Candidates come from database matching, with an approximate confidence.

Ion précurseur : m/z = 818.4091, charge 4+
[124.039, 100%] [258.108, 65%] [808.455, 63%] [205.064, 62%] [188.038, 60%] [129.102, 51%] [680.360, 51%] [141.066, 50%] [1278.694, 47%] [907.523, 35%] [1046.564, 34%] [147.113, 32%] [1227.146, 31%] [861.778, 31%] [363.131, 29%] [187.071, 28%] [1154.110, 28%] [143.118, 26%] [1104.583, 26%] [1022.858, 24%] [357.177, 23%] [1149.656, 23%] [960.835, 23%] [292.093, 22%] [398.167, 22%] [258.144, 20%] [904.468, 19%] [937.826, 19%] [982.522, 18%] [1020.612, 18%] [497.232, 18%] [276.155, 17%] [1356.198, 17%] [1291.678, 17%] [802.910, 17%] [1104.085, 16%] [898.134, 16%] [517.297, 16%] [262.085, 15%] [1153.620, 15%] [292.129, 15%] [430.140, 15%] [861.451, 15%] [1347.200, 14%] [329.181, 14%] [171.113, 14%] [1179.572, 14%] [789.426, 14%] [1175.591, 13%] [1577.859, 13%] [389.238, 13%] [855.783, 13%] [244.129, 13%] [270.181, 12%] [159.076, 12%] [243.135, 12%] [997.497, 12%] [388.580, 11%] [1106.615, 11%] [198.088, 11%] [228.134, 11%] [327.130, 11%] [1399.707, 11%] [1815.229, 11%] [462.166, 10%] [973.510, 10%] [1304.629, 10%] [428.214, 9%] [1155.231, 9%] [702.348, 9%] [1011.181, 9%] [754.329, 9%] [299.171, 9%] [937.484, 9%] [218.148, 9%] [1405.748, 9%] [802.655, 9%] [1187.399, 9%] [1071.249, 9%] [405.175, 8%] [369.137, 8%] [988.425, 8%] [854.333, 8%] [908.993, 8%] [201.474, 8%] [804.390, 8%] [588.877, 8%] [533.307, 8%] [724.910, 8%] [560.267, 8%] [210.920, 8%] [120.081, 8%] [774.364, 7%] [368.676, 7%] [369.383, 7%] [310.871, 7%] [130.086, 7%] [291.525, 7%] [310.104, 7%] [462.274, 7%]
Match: GM[+15.9949]GEAVQEFVDKEEKDAIEELVKYQLEK
Estimated probability: 0.99
Alternatives: none
Mods: oxidation on M2
Chemical formula: C143H228N34O51S
Precursor error: +1.8 ppm
Matched intensity: 56%
Backbone bonds with an ion: 21 of 27
From protein: Double-strand break repair protein MRE11 (MRE11, P49959)
Residues whose order the peaks leave open: G1-M2, V6-Q7, E13-K15, D16-I18
Ions assigned:
147.113	y1
276.155	y2
389.238	y3
517.297	y4
680.360	y5
808.455	y6
907.523	y7
1020.612	y8
1149.656	y9
1278.694	y10
1577.859	y13
789.426	y13^2
982.522	y16^2
1046.564	y17^2
1104.085	y18^2
1153.620	y19^2
1227.146	y20^2
1291.678	y21^2
861.451	y21^3
960.835	y24^3
1022.858	y26^3
205.064	b2
262.085	b3
462.166	b5
129.102	y1-18
130.086	y1-17
258.144	y2-18
908.993	y15-18^2
973.510	y16-18^2
1347.200	y22-17^2
141.066	b2-64
198.088	b3-64
327.130	b4-64
398.167	b5-64
497.232	b6-64
258.108	GEA internal
299.171	AVQ internal
357.177	VQE internal
405.175	QEF internal
428.214	EAVQ internal
533.307	KYQL internal
120.081	imm(F)
861.778	y21^3 13C
1104.583	y18^2 13C

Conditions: Organism(s): Homo sapiens. The protease here was trypsin. The peptide ions were fragmented by HCD.